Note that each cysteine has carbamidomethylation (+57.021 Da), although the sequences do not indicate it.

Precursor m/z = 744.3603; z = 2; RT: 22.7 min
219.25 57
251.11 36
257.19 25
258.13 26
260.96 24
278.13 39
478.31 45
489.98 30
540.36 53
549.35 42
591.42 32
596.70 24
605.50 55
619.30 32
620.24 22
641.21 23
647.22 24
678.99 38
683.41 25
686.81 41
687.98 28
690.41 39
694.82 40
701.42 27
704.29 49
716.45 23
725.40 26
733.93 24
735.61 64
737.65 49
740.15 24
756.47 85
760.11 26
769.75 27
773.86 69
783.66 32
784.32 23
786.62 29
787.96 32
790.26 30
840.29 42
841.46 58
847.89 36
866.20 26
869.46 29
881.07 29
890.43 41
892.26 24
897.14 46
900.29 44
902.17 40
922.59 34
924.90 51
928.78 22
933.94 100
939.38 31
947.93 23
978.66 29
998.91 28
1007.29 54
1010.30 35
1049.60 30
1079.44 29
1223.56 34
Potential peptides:
1. DYCAHHLISLMK | high
Chemical formula: C65H102N18O18S2
Calculated mass: 1486.7061 Da
Precursor error: -0.0 ppm
Matched intensity: 29%
Bond coverage: 9 of 11
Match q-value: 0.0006
Protein match: NADH dehydrogenase [ubiquinone] 1 beta subcomplex subunit 7 (ndub-7, P90789)
Protein positions: 60-71
Precursor neutral mass: 1486.706 Da
Peak labels:
251.11 a2
260.96 b2-H2O
278.13 y2
478.31 y4
489.98 y8++
591.42 y5
605.50 y10++
647.22 b5
686.81 y11++
704.29 y6
735.61 p-H2O++
784.32 b6
841.46 y7
897.14 b7
978.66 y8
1010.30 b8
1049.60 y9
1079.44 b9-H2O

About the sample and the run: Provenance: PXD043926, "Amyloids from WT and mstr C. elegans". The sample material stems from Caenorhabditis elegans. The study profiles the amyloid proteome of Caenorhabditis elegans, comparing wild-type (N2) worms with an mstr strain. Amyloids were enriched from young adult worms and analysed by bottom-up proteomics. Sample details: strain: N2; genotype: wild type; material: whole worms; time: young adult; extract: amyloid enrichment (water-recovered, NaCl-precipitated insoluble fraction). Proteins were subjected to digestion with trypsin. Which instrument and fragmentation? Orbitrap Fusion Lumos and HCD. MS2 resolution: low (0.5 m/z tolerance).